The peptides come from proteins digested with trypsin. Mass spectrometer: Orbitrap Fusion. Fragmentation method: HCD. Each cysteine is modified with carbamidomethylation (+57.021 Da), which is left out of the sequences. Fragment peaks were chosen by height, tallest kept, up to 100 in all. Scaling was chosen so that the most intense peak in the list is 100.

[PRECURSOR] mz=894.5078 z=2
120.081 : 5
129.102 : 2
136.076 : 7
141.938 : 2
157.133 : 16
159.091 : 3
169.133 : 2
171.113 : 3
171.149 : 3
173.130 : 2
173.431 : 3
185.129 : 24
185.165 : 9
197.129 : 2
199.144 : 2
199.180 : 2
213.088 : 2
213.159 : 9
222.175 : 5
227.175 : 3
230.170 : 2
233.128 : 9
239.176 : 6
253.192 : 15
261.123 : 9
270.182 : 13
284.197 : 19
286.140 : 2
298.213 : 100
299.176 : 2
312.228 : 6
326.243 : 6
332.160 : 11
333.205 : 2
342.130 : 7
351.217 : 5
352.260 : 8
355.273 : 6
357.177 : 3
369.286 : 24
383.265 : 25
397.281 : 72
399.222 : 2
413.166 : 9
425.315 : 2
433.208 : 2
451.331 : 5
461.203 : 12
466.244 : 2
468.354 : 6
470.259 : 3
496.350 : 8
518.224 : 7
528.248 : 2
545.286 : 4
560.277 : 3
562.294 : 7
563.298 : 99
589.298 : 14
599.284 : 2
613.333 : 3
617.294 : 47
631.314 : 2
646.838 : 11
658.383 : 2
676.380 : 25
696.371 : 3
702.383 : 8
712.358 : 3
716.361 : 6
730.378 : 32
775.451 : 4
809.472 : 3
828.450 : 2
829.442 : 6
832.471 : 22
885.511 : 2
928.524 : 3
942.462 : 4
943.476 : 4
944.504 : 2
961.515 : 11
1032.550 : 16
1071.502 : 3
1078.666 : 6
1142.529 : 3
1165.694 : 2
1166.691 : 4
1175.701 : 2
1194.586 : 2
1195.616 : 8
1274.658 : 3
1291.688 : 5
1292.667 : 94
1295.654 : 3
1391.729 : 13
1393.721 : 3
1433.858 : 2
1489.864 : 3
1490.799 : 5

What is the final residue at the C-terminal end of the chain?
Lysine, K.

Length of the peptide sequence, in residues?
A total of 17 residues.

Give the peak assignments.
298.21 = b3, 563.30 = y5, 1292.67 = y12, 397.28 = b4, 617.29 = int PYAEGV, 676.38 = y6, 185.13 = b2, 369.29 = a4, 832.47 = y8, 157.13 = a2, 1032.55 = y10, 1391.73 = y13, 270.18 = int GVI, 461.20 = int PYAE, 332.16 = int PYA, 646.84 = y12^2+, 961.52 = y9, 213.16 = int IV, 233.13 = int PY-28, 261.12 = int PY, 413.17 = int PDEA, 185.17 = int IV-28, 1195.62 = y11, 496.35 = b5, 518.22 = int PYAEG, 342.13 = int PDE, 136.08 = immonium Y, 312.23 = int IVV, 468.35 = a5, 326.24 = int LIV, 222.18 = y2, 1490.80 = y14, 351.22 = y3, 775.45 = y7, 545.29 = y5-18, 1274.66 = y12-18, 696.37 = y13^2+, 227.18 = int LI, 357.18 = int AEGV, 171.15 = int VV-28, 169.13 = int VP-28, 199.14 = int VV, 199.18 = int LI-28, 885.51 = prec-18^2+, 466.24 = y4, 213.09 = int PD, 286.14 = int EGV, 425.32 = int LIVV, 333.21 = y3-18, 399.22 = int EGVI, 197.13 = int VP

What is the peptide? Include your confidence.
- ALIVVPYAEGVIPDEAK[Label:2H(4)] [0.99]

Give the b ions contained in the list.
b2, b3, b4 and b5.

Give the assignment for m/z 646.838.
The peak at m/z 646.838 is assigned to y12^2+, which represents the last 12 residues (PYAEGVIPDEAK), charge 2+.